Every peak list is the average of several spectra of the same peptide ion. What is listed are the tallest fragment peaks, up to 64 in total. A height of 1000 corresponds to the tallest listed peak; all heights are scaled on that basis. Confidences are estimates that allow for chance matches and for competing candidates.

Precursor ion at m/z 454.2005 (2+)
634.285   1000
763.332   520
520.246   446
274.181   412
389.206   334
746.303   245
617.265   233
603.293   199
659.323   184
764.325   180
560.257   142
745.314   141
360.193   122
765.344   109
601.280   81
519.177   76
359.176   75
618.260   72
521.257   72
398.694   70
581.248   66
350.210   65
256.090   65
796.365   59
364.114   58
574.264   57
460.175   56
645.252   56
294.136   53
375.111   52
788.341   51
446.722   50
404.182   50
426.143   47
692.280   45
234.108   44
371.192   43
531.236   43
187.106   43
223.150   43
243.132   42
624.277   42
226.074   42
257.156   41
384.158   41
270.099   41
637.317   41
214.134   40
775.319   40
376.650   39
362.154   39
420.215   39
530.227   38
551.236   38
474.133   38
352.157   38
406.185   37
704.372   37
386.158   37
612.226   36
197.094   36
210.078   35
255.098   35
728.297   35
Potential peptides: {"GSENMDVR": "secure"}
Mods: none
Assigned peaks:
634.285   1000 = y5
763.332   520 = y6
520.246   446 = y4
274.181   412 = y2
389.206   334 = y3
746.303   245 = y6-17
617.265   233 = y5-17
603.293   199 = ?
659.323   184 = ?
764.325   180 = y6 M+1
560.257   142 = ?
745.314   141 = y6-18
360.193   122 = ?
765.344   109 = ?
601.280   81 = ?
519.177   76 = b5
359.176   75 = ?
618.260   72 = y5-17 M+1
521.257   72 = y4 M+1
398.694   70 = ?
581.248   66 = ?
350.210   65 = ?
256.090   65 = b3-18
796.365   59 = ?
364.114   58 = ?
574.264   57 = ?
460.175   56 = internal NMDV
645.252   56 = ?
294.136   53 = ?
375.111   52 = ?
788.341   51 = ?
446.722   50 = ?
404.182   50 = ?
426.143   47 = ?
692.280   45 = ?
234.108   44 = ?
371.192   43 = y3-18
531.236   43 = ?
187.106   43 = ?
223.150   43 = ?
243.132   42 = ?
624.277   42 = ?
226.074   42 = ?
257.156   41 = y2-17
384.158   41 = ?
270.099   41 = ?
637.317   41 = ?
214.134   40 = ?
775.319   40 = ?
376.650   39 = ?
362.154   39 = ?
420.215   39 = ?
530.227   38 = ?
551.236   38 = ?
474.133   38 = ?
352.157   38 = ?
406.185   37 = ?
704.372   37 = ?
386.158   37 = ?
612.226   36 = ?
197.094   36 = ?
210.078   35 = ?
255.098   35 = ?
728.297   35 = ?

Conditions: The sample was taken from Zea mays. MS2 fragmentation method: CID.